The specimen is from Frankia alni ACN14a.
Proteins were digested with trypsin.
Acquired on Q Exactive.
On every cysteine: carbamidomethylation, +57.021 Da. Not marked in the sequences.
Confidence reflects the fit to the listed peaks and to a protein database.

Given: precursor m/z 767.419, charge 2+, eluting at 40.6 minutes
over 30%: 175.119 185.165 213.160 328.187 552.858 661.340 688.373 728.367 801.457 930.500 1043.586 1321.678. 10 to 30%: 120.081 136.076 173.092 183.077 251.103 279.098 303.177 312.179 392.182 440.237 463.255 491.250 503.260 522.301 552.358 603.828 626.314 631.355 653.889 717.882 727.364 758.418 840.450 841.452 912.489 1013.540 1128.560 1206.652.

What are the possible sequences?
VLDYIEIGKAEGAR
Reliability: 99%

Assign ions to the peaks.
136.076 [Imm-Y]; 175.119 [y1]; 185.165 [a2]; 213.160 [b2]; 251.103 [internal DY-CO]; 279.098 [internal DY]; 303.177 [y3]; 328.187 [b3]; 392.182 [internal LDY]; 463.255 [a4]; 491.250 [b4]; 503.260 [y5]; 522.301 [y10(2+)]; 603.828 [y11(2+)]; 631.355 [y6]; 661.340 [y12(2+)]; 688.373 [y7]; 717.882 [y13(2+)]; 758.418 [precursor-H2O(2+)]; 801.457 [y8]; 912.489 [y9-H2O]; 930.500 [y9]; 1043.586 [y10]; 1206.652 [y11]; 1321.678 [y12]

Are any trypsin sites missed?
The number of missed sites is 1: after K9.

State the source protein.
Aldehyde dehydrogenase (FRAAL0315, Q0RTV7), residues 350 to 363.

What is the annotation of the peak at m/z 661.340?
The ion y12(2+) gives the peak at m/z 661.340; it corresponds to the last 12 residues (DYIEIGKAEGAR), charge 2+.